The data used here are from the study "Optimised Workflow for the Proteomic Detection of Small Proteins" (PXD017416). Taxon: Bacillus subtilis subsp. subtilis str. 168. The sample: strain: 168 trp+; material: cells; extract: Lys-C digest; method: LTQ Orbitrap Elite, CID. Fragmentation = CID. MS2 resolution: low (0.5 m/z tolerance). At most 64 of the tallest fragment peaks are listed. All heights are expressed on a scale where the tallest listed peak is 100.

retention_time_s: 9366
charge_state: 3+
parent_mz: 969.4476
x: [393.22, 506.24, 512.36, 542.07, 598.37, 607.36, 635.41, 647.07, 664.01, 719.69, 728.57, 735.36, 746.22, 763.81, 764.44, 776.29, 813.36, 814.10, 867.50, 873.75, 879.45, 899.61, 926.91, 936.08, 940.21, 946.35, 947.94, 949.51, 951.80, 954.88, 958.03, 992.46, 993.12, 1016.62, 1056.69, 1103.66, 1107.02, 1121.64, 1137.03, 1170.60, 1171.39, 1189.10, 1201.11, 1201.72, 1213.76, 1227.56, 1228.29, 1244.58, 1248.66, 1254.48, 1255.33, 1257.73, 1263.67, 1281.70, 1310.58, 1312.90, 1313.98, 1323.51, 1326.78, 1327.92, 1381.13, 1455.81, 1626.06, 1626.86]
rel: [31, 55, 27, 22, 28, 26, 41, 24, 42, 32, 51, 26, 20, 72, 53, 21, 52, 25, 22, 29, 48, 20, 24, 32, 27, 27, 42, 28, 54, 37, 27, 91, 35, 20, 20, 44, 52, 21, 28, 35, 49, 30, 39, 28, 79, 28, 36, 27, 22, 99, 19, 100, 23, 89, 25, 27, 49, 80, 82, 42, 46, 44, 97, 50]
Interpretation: [+43.0058]-EQAEELRNSLIEAVC[+57.0215]ELDEELMDK, probability 30%
Measured neutral mass: 2905.321 Da
Assigned peaks: y3 (393.22) | y4 (506.24) | b10++ (607.36) | y5 (635.41) | b11++ (664.01) | b12++ (728.57) | b13++ (763.81) | y6 (764.44) | b14++ (813.36) | y7 (879.45) | b7 (899.61) | y16++ (947.94) | b16++ (958.03) | y8 (992.46) | y9 (1121.64) | b20++ (1201.11) | b10 (1213.76) | b21-H2O++ (1248.66) | b21++ (1257.73) | y10-H2O (1263.67) | y10 (1281.70) | b22++ (1323.51) | b11 (1326.78) | b11 isotope (1327.92) | b12 (1455.81) | b14 (1626.06)